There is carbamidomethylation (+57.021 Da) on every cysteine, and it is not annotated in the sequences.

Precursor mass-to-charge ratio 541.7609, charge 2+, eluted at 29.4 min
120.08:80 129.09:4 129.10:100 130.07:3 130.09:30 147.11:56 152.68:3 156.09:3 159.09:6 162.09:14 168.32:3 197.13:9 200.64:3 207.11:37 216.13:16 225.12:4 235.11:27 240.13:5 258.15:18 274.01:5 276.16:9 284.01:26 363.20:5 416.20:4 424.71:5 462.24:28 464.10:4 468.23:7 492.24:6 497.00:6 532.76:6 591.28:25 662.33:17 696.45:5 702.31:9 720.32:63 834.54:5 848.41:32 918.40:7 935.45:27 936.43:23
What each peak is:
- y1+ +K, 147.11
- y2+ +E, 276.16
- y3+ +W, 462.24
- y4+ +E, 591.28
- y5+ +E, 720.32
- y6+ +K, 848.41
- y6++, 424.71
- y7+ +S, 935.45
- y7++, 468.23
- b2+ +FS, 235.11
- b3+ +K, 363.20
- b4+ +E, 492.24
- y1-H2O+, 129.10
- y1-NH3+, 130.09
- y2-H2O+, 258.15
- y5-H2O+, 702.31
- y6-NH3++, 416.20
- b7-H2O+, 918.40
- a2+, 207.11
- parent-H2O++, 532.76
- internal SK, 216.13
- immonium F, 120.08
- immonium W, 159.09
Match: FSKEEWEK (secure)
PTMs: none | Molecular formula: C50H71N11O16 | Calculated monoisotopic mass: 1081.5080 Da | Mass error: -0.7 ppm | Intensity explained: 81% | Bonds covered: 7 of 7

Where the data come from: Source organism: Homo sapiens. Spectra were acquired by HCD fragmentation.